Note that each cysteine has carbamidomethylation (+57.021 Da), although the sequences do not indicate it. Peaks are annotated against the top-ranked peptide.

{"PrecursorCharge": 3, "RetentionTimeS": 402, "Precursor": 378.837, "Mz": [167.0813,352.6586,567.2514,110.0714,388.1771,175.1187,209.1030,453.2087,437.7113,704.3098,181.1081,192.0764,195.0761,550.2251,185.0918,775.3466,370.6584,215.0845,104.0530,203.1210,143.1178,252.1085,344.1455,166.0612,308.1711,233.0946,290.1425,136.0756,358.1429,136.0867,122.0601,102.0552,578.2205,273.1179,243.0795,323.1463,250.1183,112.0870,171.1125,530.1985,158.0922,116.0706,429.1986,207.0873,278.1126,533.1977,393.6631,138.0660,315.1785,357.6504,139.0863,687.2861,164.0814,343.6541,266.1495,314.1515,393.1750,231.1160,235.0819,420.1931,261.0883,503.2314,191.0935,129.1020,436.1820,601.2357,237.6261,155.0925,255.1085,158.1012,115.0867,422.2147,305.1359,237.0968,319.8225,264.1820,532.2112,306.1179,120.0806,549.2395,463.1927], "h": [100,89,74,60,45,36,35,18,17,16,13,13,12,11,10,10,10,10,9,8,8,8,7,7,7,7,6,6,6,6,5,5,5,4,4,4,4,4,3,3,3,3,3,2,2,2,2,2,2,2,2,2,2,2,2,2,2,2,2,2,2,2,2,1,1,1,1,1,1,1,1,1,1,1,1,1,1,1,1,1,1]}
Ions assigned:
102.06 a1+
104.05 imm(M)
110.07 imm(H)
112.09 imm(R-NH3)
136.08 imm(Y)
143.12 internal VA-CO
158.09 y1-NH3+
171.11 internal VA
175.12 y1+
181.11 internal AH-CO
203.12 internal MV-CO
209.10 internal AH
231.12 internal MV
233.09 a2+
243.08 b2-H2O+
250.12 internal NY-CO
252.11 internal HN
261.09 b2+
273.12 y2-NH3+
278.11 internal NY
290.14 y2+
308.17 internal VAH
323.15 internal AHN
343.65 y5-H2O++
344.15 y5-NH3++
352.66 y5++
388.18 y6++
422.21 internal VAHN
429.20 y7-NH3++
436.18 y3-NH3+
437.71 y7++
453.21 y3+
503.23 y8++
530.20 internal HNYD
549.24 y4-H2O+
550.23 y4-NH3+
567.25 y4+
687.29 y5-NH3+
704.31 y5+
775.35 y6+
Match: EMVAHNYDR, almost certain
Monoisotopic mass: 1133.4924 Da
Intensity explained: 70%
Bonds covered: 8 of 8
Species: Homo sapiens
Measured neutral mass: 1133.489 Da

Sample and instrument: The origin of the sample is Homo sapiens. Peptides were produced with trypsin as the protease. The data were collected using HCD fragmentation.